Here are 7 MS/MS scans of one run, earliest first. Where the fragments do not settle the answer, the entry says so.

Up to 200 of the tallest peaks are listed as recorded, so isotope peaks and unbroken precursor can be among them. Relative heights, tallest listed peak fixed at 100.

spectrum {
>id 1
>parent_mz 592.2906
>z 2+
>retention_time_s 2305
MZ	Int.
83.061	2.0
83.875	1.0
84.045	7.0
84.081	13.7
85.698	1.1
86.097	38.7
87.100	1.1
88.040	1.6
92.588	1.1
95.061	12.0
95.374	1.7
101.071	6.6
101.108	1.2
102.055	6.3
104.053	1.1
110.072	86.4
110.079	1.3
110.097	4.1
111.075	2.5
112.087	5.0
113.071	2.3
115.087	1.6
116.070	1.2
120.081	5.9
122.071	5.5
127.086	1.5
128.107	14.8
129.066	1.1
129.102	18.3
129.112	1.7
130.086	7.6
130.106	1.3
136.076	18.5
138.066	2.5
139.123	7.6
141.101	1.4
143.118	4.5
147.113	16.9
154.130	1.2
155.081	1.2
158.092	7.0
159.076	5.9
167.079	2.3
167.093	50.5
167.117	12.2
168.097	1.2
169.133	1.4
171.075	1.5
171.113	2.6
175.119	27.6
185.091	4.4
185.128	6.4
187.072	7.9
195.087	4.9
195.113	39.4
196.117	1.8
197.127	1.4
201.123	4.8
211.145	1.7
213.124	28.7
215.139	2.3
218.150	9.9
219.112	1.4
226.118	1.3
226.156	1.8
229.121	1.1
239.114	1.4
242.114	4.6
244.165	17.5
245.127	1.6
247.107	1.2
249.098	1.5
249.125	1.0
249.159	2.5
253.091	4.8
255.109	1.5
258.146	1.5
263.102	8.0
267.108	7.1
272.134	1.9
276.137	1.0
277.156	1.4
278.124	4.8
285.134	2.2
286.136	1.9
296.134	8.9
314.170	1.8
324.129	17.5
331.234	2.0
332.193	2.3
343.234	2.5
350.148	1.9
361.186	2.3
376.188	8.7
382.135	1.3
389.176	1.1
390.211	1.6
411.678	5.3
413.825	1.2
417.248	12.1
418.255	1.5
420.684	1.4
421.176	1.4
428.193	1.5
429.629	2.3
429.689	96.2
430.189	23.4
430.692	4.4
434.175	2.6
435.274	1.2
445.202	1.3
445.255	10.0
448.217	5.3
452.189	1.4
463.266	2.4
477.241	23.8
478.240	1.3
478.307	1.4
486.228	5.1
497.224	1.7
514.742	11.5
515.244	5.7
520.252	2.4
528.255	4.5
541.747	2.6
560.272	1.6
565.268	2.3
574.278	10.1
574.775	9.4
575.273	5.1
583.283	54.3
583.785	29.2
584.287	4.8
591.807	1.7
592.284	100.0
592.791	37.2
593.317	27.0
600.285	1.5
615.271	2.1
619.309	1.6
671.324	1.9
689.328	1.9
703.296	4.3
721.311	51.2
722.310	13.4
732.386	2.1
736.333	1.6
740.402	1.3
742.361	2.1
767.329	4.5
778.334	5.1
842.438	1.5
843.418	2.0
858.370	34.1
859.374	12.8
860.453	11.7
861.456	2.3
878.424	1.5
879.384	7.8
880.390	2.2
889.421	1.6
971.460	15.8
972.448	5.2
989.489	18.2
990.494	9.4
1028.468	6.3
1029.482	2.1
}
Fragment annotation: y1 +R 175.119 | y3 +LE 417.248 | y5 +SD 619.309 | y6 +I 732.386 | y7 +Q 860.453 | y8 +E 989.489 | b2 +H(cam)E 324.129 | b3 +Q 452.189 | b4 +I 565.268 | b6 +SD 767.329 | y1-NH3 158.092 | y7-H2O 842.438 | y7-NH3 843.418 | y8-NH3 972.448 | b3-H2O 434.175 | a1 167.093 | a2 296.134 | p-H2O++ 583.283 | p++ 592.284 | imm(E-H2O) 84.045 | imm(L/I) 86.097 | imm(D) 88.040 | imm(Q) 101.071 | imm(E) 102.055 | imm(H) 110.072 | imm(R-NH3) 112.087 | imm(R) 129.112 | imm(L/I) 13C 87.100 | imm(H) 13C 111.075 | a1 13C 168.097 | y3 13C 418.255 | p-H2O++ 13C 583.785 | p-H2O++ 13C2 584.287 | p++ 13C 592.791 | y7 13C 861.456 | y8 13C 990.494
ID: H(cam)EQISDLER (moderate); alternatively (cam)-HEQISDLER (very low)
Neutral mass: 1182.567 Da

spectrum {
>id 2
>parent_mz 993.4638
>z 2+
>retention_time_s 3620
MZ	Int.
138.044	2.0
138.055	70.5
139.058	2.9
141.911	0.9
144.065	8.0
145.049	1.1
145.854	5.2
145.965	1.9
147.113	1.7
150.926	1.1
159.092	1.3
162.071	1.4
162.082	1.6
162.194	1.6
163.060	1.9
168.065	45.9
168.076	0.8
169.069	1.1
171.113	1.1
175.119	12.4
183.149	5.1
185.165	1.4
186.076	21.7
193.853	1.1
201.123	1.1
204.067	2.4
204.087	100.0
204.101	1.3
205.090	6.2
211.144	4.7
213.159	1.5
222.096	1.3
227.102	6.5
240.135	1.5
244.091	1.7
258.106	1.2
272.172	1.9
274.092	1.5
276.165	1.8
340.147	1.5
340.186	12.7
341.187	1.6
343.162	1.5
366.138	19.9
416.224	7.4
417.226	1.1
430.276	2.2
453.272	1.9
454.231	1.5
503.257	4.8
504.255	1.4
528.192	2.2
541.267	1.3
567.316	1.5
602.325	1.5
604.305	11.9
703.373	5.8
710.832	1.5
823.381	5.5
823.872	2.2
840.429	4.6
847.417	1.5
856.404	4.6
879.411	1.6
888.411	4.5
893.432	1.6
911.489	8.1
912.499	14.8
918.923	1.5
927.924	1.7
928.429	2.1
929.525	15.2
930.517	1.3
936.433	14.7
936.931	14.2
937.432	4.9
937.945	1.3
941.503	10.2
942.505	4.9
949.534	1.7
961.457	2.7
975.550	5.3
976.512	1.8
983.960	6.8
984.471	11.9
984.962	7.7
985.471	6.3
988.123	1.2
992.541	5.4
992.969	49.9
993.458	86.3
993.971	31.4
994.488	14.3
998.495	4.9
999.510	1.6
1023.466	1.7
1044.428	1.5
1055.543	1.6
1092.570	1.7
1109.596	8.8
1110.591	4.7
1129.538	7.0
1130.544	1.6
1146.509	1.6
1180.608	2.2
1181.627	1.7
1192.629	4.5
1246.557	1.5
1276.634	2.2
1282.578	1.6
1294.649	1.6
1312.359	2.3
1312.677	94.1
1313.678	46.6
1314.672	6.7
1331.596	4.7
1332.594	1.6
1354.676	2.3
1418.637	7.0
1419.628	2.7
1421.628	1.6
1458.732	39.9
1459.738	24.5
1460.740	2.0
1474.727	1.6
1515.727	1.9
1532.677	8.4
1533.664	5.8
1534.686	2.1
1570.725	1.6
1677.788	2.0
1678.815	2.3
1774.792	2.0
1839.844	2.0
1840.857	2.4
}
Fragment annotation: y1 +R 175.119 | y4 +PSG 416.224 | y5 +S 503.257 | y6 +T 604.305 | y7 +V 703.373 | y8 +H 840.429 | y10 +SA 998.495 | y11 +M 1129.538 | y13 +SD 1331.596 | y14 +S 1418.637 | y15 +N 1532.677 | y16++ +I 823.381 | y17 +E 1774.792 | y18++ +P 936.433 | b2 +IP 211.144 | b3 +E 340.186 | b4 +I 453.272 | b5 +N 567.316 | b8 +SSD 856.404 | b12 1282.578 | y18-NH3++ 927.924 | a2 183.149 | p-H2O++ 983.960 | p-NH3++ 984.471 | p++ 992.969 | int PEIN 454.231 | b3 13C 341.187 | y4 13C 417.226 | y18-NH3++ 13C 928.429 | y18++ 13C 936.931 | y18++ 13C2 937.432 | y11 13C 1130.544 | y13 13C 1332.594
ID: IPEINSSDMSAHVTSPSGR selected as M+1 (high)
Elemental formula: C81H133N25O31S
Bonds covered: 14 of 18
Species: Homo sapiens
Neutral mass: 1984.913 Da (M+1 peak)

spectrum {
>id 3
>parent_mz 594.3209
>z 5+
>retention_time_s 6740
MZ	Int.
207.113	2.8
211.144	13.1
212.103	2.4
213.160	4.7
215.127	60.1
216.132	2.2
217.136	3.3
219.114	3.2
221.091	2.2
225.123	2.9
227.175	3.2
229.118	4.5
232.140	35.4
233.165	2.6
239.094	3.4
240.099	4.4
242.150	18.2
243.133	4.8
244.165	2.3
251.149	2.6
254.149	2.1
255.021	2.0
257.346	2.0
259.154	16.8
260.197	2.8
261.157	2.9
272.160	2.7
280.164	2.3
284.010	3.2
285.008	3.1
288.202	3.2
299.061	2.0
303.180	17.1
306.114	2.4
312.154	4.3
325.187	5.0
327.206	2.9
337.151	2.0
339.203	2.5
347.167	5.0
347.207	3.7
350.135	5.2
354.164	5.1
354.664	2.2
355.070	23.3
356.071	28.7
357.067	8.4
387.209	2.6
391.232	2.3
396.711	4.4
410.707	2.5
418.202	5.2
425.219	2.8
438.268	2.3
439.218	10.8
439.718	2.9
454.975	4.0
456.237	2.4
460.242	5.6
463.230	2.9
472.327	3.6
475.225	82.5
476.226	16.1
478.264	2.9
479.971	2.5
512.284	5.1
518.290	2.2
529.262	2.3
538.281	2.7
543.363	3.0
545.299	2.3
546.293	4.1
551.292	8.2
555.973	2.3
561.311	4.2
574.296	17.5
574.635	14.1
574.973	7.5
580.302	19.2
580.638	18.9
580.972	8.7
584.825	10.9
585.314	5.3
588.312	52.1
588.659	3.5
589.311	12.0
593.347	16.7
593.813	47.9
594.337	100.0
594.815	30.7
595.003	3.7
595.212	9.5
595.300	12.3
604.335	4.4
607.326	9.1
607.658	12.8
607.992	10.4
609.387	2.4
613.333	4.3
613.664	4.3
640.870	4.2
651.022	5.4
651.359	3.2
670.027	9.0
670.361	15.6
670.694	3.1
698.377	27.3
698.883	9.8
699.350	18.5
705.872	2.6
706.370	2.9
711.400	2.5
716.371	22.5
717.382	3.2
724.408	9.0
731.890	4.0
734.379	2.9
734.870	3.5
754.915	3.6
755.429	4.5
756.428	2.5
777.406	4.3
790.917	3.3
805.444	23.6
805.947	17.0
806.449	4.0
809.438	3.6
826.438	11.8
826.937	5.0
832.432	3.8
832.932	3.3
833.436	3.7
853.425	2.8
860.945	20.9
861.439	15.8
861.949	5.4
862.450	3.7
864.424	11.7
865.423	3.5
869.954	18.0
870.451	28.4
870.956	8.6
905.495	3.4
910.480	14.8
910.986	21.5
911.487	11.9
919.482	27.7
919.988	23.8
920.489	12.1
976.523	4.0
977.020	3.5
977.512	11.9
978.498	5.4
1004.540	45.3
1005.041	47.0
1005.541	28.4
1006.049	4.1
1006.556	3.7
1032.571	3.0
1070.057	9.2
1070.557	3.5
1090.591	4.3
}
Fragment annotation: y2 +GR 232.140 | y3 +D 347.167 | y4 +A 418.202 | y5 +G 475.225 | y6 +L 588.312 | y7 +Q 716.371 | b6++ 354.164 | b7++ +I 410.707 | b8 +V 919.482 | b8++ 460.242 | b9 +I 1032.571 | b12++ +SPH(cam) 705.872 | b13++ +G 734.379 | b14++ +I 790.917 | b15++ +A 826.438 | b15+++ 551.292 | b16++ +S 869.954 | b16+++ 580.302 | b17+++ +V 613.333 | b18+++ +L 651.022 | b19++ +G 1004.540 | b19+++ 670.027 | b20++ +M 1070.057 | y7-NH3 699.350 | b16-H2O++ 860.945 | b17-H2O++ 910.480 | b17-NH3++ 910.986 | int IV 213.160 | int LQ 242.150 | int IAS-H2O 254.149 | int IAS 272.160 | b6++ 13C 354.664 | y5 13C 476.226 | b16+++ 13C 580.638 | b16+++ 13C2 580.972 | y6 13C 589.311 | b17+++ 13C 613.664 | b18+++ 13C 651.359 | b19+++ 13C 670.361 | b19+++ 13C2 670.694 | b12++ 13C 706.370 | b15++ 13C 826.937 | b16-H2O++ 13C 861.439 | b16++ 13C 870.451 | b16++ 13C2 870.956 | b17-NH3++ 13C 911.487 | b8 13C 920.489 | b19++ 13C 1005.041 | b19++ 13C2 1005.541 | b19++ 13C3 1006.049 | b20++ 13C 1070.557
ID: SRPHDNIVISPH(cam)GIASVLGMLQLGADGR (moderate)
Neutral mass: 2966.568 Da

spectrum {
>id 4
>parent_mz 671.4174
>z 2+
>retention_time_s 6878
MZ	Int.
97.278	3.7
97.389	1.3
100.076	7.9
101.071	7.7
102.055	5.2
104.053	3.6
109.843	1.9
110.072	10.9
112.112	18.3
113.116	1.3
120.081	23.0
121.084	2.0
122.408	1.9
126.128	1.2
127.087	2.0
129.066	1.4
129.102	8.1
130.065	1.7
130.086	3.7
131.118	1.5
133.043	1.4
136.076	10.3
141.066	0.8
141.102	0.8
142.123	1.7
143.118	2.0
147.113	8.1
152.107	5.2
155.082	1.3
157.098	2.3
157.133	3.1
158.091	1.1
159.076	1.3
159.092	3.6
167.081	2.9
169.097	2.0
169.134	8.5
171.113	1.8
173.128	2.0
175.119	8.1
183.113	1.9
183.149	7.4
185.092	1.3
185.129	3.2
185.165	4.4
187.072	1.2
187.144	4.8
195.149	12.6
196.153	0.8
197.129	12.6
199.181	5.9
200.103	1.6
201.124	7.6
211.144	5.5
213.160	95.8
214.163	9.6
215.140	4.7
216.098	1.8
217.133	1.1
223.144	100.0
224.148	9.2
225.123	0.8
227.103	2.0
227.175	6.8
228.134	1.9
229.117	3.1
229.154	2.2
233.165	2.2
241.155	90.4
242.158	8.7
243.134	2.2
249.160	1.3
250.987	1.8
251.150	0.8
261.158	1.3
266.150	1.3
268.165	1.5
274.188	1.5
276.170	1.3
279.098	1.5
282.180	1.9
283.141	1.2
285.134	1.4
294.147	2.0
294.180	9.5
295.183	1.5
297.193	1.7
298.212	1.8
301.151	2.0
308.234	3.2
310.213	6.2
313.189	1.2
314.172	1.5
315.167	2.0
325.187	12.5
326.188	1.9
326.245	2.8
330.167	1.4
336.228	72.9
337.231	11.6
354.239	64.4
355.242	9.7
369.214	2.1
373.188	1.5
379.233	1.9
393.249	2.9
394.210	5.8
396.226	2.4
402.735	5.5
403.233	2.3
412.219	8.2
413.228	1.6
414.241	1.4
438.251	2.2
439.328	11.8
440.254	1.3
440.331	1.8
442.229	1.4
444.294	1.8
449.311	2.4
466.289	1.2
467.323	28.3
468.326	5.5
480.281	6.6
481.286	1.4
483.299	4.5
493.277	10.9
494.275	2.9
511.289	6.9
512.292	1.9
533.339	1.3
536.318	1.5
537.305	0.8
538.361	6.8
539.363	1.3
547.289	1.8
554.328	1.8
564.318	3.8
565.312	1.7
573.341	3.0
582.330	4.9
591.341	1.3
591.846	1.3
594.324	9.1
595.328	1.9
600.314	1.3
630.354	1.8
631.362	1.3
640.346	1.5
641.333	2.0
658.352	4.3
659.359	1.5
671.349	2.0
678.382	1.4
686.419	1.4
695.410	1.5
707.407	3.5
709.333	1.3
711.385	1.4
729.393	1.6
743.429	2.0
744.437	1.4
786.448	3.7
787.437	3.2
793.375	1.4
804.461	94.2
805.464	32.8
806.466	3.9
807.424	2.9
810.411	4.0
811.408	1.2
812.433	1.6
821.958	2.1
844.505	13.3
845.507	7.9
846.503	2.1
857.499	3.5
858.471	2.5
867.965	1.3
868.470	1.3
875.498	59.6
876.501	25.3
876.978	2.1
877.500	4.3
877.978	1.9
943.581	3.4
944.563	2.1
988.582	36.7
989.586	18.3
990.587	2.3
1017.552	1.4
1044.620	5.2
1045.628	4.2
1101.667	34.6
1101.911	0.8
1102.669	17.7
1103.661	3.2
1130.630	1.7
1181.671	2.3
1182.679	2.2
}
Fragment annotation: y1 +K 147.113 | y2 +F 294.180 | y3 +V 393.249 | y4 +S 480.281 | y5 +N 594.324 | y6 +L 707.407 | y7 +P 804.461 | y7++ 402.735 | y8 +A 875.498 | y8++ 438.251 | y9 +L 988.582 | y10 +L 1101.667 | b2 +(+26)-LT 241.155 | b3 +L 354.239 | b4 +L 467.323 | b5 +A 538.361 | y1-H2O 129.102 | y1-NH3 130.086 | y2-H2O 276.170 | y7-H2O 786.448 | y7-NH3 787.437 | y8-NH3 858.471 | b2-H2O 223.144 | b3-H2O 336.228 | b4-H2O 449.311 | a1 112.112 | a2 213.160 | a3 326.245 | a4 439.328 | int AP-CO 141.102 | int LA-CO 157.133 | int AP 169.097 | int PL-CO 183.149 | int LA 185.129 | int TL-CO 187.144 | int TL-H2O 197.129 | int LL-CO 199.181 | int PL 211.144 | int TL 215.140 | int LL 227.175 | int LN 228.134 | int LAP 282.180 | int NSV-H2O 283.141 | int LLA 298.212 | int NSV 301.151 | int LNS 315.167 | int PLN 325.187 | int APLN 396.226 | int PLNS 412.219 | int PLNSV 511.289 | int PLNSVF 658.352 | imm(F) 120.081 | a1 13C 113.116 | imm(F) 13C 121.084 | a2 13C 214.163 | b2-H2O 13C 224.148 | b2 13C 242.158 | y2 13C 295.183 | int PLN 13C 326.188 | b3-H2O 13C 337.231 | b3 13C 355.242 | y7++ 13C 403.233 | a4 13C 440.331 | b4 13C 468.326 | y4 13C 481.286 | int PLNSV 13C 512.292 | b5 13C 539.363 | y5 13C 595.328 | int PLNSVF 13C 659.359 | y7 13C 805.464 | y7 13C2 806.466 | y8 13C 876.501 | y8 13C2 877.500 | y9 13C 989.586 | y9 13C2 990.587 | y10 13C 1102.669
ID: (+26)-LTLLAPLNSVFK (high)
Bonds covered: 10 of 11
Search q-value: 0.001
Species: Homo sapiens
Neutral mass: 1340.820 Da

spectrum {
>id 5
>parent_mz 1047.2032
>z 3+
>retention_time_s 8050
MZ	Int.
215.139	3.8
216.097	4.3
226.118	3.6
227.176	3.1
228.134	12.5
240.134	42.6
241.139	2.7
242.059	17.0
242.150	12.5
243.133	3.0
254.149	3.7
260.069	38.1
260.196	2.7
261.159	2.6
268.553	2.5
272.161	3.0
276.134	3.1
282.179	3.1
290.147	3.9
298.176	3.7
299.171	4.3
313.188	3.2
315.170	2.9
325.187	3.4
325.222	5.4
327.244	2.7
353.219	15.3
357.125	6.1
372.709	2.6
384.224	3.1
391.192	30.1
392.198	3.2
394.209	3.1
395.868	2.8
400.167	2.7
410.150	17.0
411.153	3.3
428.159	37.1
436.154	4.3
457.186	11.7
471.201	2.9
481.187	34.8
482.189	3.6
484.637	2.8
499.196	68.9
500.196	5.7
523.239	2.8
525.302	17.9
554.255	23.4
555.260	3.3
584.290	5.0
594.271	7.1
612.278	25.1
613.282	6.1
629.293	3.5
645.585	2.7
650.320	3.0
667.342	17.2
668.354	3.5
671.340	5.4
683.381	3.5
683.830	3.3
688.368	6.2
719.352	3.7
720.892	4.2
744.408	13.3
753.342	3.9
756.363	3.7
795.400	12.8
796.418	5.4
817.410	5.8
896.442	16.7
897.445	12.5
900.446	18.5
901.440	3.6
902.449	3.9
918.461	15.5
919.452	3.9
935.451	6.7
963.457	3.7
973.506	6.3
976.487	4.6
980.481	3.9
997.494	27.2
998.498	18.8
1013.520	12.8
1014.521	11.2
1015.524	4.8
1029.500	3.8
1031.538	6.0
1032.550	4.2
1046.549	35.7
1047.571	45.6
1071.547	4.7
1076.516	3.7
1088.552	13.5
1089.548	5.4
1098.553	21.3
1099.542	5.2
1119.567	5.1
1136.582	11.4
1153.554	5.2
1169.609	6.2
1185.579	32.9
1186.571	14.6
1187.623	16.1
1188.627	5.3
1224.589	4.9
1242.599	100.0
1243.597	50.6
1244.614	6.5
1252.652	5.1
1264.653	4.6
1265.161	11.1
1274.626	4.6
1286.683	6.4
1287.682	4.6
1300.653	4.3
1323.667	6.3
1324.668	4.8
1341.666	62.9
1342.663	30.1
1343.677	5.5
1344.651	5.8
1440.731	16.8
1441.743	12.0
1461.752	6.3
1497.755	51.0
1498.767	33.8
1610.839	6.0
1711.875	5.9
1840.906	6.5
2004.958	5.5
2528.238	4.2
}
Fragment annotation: y2 +DR 290.147 | y3 +T 391.192 | y4 +Y 554.255 | y5 +L 667.342 | y6 +Q 795.400 | y7 +T 896.442 | y8 +T 997.494 | y9 +T 1098.553 | y10 +S 1185.579 | y11 +G 1242.599 | y12 +V 1341.666 | y12++ 671.340 | y13 +V 1440.731 | y14 +G 1497.755 | y15 +L 1610.839 | y16 +T 1711.875 | y17 +E 1840.906 | y23 2528.238 | y23++ 1264.653 | b2 +(ac)-GC(cam) 260.069 | b3 +P 357.125 | b4 +A 428.159 | b5 +A 499.196 | b6 +L 612.278 | b11 1136.582 | y5-NH3 650.320 | y8-NH3 980.481 | y10-H2O++ 584.290 | y11-H2O 1224.589 | y12-H2O 1323.667 | b2-H2O 242.059 | b4-H2O 410.150 | b5-H2O 481.187 | b6-H2O 594.271 | b11-NH3 1119.567 | a4 400.167 | a5 471.201 | int TL 215.139 | int NL 228.134 | int PAA 240.134 | int QL 242.150 | int TLG-H2O 254.149 | int TLG 272.161 | int ALP 282.179 | int PLS 298.176 | int GVVG 313.188 | int PAAL 353.219 | int PLSNL 525.302 | int PLSNLY 688.368 | int PAA 13C 241.139 | y3 13C 392.198 | b4-H2O 13C 411.153 | b5-H2O 13C 482.189 | b5 13C 500.196 | y4 13C 555.260 | b6 13C 613.282 | y7 13C 897.445 | y8 13C 998.498 | y11 13C 1243.597 | y23++ 13C 1265.161 | y12-H2O 13C 1324.668 | y12 13C 1342.663 | y12 13C2 1343.677 | y13 13C 1441.743 | y14 13C 1498.767
ID: (ac)-GC(cam)PAALPLSNLYETLGVVGSTTTQLYTDR (high)
Elemental formula: C137H219N35O47S
Bonds covered: 22 of 28
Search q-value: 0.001
Species: Homo sapiens
Neutral mass: 3138.588 Da

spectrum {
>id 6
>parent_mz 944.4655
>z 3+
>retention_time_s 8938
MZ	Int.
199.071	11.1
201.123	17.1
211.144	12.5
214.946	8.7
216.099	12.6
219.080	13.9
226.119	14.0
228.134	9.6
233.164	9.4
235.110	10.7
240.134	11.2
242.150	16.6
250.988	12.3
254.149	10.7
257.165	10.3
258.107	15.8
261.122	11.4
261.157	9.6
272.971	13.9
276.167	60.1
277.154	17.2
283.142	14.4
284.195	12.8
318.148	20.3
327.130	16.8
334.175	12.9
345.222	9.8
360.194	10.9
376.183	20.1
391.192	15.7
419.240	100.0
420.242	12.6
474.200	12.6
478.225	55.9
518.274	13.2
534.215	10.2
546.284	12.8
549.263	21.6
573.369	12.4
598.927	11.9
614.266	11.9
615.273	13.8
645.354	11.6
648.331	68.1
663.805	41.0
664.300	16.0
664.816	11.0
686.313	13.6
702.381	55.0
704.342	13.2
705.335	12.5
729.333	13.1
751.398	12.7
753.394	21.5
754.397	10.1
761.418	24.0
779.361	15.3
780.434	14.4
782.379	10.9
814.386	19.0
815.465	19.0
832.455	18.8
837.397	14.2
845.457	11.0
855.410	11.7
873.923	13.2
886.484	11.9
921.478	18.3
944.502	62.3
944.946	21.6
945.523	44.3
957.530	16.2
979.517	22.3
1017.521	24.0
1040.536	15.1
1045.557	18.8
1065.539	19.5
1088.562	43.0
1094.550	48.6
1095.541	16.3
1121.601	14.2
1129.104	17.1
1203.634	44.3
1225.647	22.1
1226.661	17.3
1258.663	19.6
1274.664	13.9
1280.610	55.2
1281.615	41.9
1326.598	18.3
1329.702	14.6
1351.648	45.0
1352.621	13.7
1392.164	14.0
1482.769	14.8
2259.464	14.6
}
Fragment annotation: y3 +GGK 261.157 | y4 +D 376.183 | y6 +AV 546.284 | y7 +V 645.354 | y8 +G 702.381 | y9 +L 815.465 | y10 +A 886.484 | y11 +A 957.530 | y13 +VM(ox) 1203.634 | y14 +A 1274.664 | b2 +LP 211.144 | b9 780.434 | b14 1326.598
ID: LPGEGAALADAC(cam)EAMVAVM(ox)AALGVAVDGGK selected as M+1 (high); alternatively LPGEGAALADAC(cam)EAM(ox)VAVMAALGVAVDGGK selected as M+1 (very low)
Elemental formula: C119H200N32O41S3
Bonds covered: 13 of 29
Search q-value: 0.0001
Species: Homo sapiens
Neutral mass: 2830.375 Da (M+1 peak)

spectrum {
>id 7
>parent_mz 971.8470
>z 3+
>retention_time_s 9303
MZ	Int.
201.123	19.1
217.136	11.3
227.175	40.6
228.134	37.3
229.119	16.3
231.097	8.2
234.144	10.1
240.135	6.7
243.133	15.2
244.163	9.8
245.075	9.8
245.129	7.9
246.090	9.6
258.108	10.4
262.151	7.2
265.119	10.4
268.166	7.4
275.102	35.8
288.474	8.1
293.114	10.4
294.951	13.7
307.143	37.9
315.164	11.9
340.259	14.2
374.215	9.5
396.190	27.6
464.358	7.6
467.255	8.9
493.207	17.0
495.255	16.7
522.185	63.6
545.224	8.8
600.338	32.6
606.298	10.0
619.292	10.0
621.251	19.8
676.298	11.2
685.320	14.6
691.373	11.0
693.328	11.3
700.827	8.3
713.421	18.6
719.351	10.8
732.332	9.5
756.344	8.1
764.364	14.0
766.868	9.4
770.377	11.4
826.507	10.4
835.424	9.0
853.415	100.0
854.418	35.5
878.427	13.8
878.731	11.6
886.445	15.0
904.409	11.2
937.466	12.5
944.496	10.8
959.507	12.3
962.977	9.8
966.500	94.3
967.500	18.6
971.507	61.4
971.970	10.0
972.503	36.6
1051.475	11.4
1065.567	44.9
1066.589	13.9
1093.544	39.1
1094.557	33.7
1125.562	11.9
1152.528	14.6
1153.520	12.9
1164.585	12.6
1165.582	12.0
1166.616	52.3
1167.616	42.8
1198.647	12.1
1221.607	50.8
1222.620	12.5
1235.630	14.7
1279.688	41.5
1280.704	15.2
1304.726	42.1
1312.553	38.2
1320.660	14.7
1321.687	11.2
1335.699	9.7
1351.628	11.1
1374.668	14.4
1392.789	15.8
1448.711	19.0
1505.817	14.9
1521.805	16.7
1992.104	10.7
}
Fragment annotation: y2 +SR 262.151 | y7 853.415 | y8 +L 966.500 | y9 +V 1065.567 | y10 +T 1166.616 | y11 +L 1279.688 | y12 +I 1392.789 | y13 +E 1521.805 | y17 1992.104 | b2 +(ac)-YS 293.114 | b4 +ND 522.185 | b5 +V 621.251 | y2-NH3 245.129 | b2-H2O 275.102 | b8-H2O 904.409 | a2 265.119 | int PFLLE 600.338 | int PFLLEI 713.421 | y7 13C 854.418 | y8 13C 967.500 | y10 13C 1167.616
ID: (ac)-YSNDVTSLPFLLEILTVLPEEVHSR (high)
Elemental formula: C133H209N31O42
Bonds covered: 12 of 24
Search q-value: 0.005
Species: Homo sapiens
Neutral mass: 2912.519 Da

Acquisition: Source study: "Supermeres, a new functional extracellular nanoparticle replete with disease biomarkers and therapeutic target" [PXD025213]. Species: Homo sapiens. The protein sample was treated with trypsin for digestion. Which instrument and fragmentation? Q Exactive Plus and HCD.